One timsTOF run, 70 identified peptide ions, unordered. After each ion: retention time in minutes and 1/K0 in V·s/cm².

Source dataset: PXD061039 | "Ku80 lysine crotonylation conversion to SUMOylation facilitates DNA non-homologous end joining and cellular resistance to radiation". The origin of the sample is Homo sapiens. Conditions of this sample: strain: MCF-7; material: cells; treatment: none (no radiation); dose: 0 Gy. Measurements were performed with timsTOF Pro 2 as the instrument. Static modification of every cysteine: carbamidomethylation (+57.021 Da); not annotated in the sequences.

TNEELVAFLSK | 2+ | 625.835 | 50.6 min | 0.939
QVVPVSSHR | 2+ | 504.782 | 3.8 min | 0.851
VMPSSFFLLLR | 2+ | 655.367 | 80.2 min | 0.959
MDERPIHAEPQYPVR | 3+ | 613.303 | 15.7 min | 0.883
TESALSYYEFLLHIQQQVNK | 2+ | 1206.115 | 77.0 min | 1.348
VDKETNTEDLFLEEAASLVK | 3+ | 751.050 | 76.7 min | 0.929
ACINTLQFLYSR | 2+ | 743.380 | 55.8 min | 1.033
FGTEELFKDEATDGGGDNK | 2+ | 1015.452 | 32.5 min | 1.187
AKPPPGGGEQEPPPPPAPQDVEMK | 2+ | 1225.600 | 22.5 min | 1.321
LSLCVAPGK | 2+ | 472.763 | 23.5 min | 0.811
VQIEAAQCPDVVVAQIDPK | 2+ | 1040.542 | 51.2 min | 1.200
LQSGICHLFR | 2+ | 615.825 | 26.0 min | 0.949
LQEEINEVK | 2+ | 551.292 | 12.4 min | 0.887
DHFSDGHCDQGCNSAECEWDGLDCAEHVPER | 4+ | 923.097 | 31.9 min | 1.001
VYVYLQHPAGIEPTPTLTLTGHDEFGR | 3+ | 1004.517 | 57.3 min | 1.082
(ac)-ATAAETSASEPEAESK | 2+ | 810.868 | 14.6 min | 1.131
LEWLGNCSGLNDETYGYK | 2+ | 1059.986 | 52.4 min | 1.187
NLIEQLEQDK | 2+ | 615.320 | 41.6 min | 0.910
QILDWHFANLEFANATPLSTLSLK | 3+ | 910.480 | 82.6 min | 1.005
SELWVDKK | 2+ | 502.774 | 9.3 min | 0.840
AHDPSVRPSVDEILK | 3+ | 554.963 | 24.1 min | 0.867
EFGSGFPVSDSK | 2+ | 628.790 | 28.8 min | 0.942
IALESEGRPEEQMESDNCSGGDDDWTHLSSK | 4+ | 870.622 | 35.7 min | 0.958
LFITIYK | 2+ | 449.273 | 44.5 min | 0.797
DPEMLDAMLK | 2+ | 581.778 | 53.7 min | 0.908
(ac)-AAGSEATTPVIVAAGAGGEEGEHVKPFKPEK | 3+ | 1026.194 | 37.4 min | 1.212
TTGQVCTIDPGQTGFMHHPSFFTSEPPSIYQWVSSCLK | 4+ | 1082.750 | 79.0 min | 1.065
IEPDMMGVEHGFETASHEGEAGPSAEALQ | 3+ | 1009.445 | 53.3 min | 1.051
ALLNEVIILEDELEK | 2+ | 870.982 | 82.6 min | 1.123
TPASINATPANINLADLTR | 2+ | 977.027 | 57.4 min | 1.168
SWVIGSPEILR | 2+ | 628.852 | 56.1 min | 0.941
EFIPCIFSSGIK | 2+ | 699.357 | 65.5 min | 0.989
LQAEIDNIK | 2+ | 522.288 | 19.5 min | 0.871
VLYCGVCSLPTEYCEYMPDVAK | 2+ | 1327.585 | 67.7 min | 1.336
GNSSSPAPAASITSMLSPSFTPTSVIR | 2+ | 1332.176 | 77.7 min | 1.346
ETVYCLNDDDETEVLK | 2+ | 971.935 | 42.0 min | 1.185
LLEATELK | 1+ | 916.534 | 21.6 min | 1.148
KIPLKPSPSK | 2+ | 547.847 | 1.2 min | 0.878
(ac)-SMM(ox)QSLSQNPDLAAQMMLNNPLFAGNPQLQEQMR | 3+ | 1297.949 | 77.2 min | 1.188
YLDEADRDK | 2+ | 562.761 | 4.1 min | 0.896
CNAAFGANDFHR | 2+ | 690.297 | 12.8 min | 1.025
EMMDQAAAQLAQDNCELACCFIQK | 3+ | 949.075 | 72.8 min | 1.056
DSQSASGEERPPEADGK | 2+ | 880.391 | 5.7 min | 1.087
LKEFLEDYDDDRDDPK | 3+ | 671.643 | 24.6 min | 0.922
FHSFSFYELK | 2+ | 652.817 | 41.8 min | 0.981
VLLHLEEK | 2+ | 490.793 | 15.4 min | 0.886
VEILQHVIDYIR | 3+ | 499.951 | 61.5 min | 0.825
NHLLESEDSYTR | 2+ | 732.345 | 11.4 min | 1.007
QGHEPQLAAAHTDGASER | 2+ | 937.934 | 5.9 min | 1.122
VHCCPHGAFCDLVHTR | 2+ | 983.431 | 13.4 min | 1.157
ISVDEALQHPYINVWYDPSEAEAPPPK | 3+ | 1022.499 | 68.8 min | 1.051
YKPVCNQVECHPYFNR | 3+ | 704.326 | 15.0 min | 0.985
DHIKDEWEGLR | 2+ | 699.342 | 18.3 min | 0.984
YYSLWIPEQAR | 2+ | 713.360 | 52.1 min | 1.000
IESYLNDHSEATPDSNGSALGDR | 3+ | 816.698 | 24.8 min | 0.940
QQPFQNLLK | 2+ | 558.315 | 36.3 min | 0.927
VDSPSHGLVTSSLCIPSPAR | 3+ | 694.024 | 42.6 min | 0.871
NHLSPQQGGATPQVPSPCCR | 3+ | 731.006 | 16.5 min | 0.883
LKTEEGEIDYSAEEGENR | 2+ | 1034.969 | 16.5 min | 1.157
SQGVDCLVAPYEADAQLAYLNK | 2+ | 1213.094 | 66.3 min | 1.302
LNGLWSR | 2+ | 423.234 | 22.1 min | 0.789
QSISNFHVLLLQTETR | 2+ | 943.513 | 50.5 min | 1.166
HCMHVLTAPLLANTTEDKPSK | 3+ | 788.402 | 25.1 min | 1.072
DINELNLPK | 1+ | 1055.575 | 34.2 min | 1.179
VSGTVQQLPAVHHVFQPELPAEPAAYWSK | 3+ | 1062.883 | 57.6 min | 1.129
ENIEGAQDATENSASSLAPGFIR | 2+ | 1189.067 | 49.8 min | 1.293
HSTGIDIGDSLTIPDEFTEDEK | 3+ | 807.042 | 62.2 min | 0.928
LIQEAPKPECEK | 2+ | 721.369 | 7.3 min | 1.017
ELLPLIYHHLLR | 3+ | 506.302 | 53.5 min | 0.835
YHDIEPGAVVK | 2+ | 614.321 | 13.4 min | 0.936